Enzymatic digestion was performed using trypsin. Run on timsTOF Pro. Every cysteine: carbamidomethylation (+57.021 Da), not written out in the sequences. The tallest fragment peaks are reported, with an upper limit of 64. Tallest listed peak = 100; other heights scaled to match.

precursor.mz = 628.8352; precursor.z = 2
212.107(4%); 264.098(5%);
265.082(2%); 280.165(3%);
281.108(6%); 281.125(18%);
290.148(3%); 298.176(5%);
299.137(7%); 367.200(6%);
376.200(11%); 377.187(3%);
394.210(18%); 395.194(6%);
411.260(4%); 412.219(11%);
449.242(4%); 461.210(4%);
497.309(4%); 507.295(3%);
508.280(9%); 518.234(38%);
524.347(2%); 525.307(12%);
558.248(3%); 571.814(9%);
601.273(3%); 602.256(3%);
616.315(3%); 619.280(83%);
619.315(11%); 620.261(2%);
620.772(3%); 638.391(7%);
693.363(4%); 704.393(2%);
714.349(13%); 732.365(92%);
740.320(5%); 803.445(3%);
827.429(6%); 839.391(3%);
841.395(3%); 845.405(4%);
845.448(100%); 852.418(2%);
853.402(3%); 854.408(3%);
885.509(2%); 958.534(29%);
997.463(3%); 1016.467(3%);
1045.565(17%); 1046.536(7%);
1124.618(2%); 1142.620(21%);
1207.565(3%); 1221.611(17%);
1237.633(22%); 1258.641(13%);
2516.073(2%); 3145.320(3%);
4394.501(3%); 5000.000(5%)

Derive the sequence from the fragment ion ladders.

The precursor has m/z 628.8352 and charge 2+, which gives a neutral mass of 1255.656 Da.

y ions in order from the C-terminus, measured from water plus a proton (19.018):
y2 290.148: +271.130 = possibly D + R
y4 461.210: +171.062 = possibly G + N
y5 518.234: +57.024 = G
y6 619.280: +101.046 = T
y7 732.365: +113.085 = L/I
y8 845.448: +113.083 = L/I
y9 958.534: +113.086 = L/I
y10 1045.565: +87.031 = S
y11 1142.620: +97.055 = P
Subtract the last y ion from the whole peptide (MH+): 114.04 = N

The b series goes from the N-terminus, and its starting value is a proton (1.007):
b2 212.107: +211.100 = possibly N + P
b3 299.137: +87.030 = S
b4 412.219: +113.082 = L/I
b5 525.307: +113.088 = L/I
b6 638.391: +113.084 = L/I

These steps get as far as NPSLLLTG<171.062><271.130>, leaving the gaps open. Mass does not tell L from I, so L stands for either.

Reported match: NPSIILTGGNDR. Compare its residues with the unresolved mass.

171.062 Da is GN, whose residues add up to 171.064.
271.130 Da is DR, whose residues add up to 271.128.
Its calculated mass is 1255.652 Da, and the precursor gives 1255.656.

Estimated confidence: 99%
Fragment matches: {"845.448": "y8", "732.365": "y7", "619.280": "y6", "518.234": "y5", "958.534": "y9", "1142.620": "y11", "394.210": "b4-H2O", "281.125": "b3-H2O", "1045.565": "y10", "714.349": "y7-H2O", "525.307": "b5", "412.219": "b4", "508.280": "b5-NH3", "571.814": "y11++", "638.391": "b6", "299.137": "b3", "827.429": "y8-H2O", "395.194": "b4-NH3", "298.176": "internal-PSI", "497.309": "a5", "461.210": "y4", "411.260": "internal-PSII", "212.107": "b2", "602.256": "y6-NH3", "601.273": "y6-H2O", "507.295": "b5-H2O", "290.148": "y2", "280.165": "internal-PSI-H2O", "1124.618": "y11-H2O", "524.347": "internal-PSIIL"}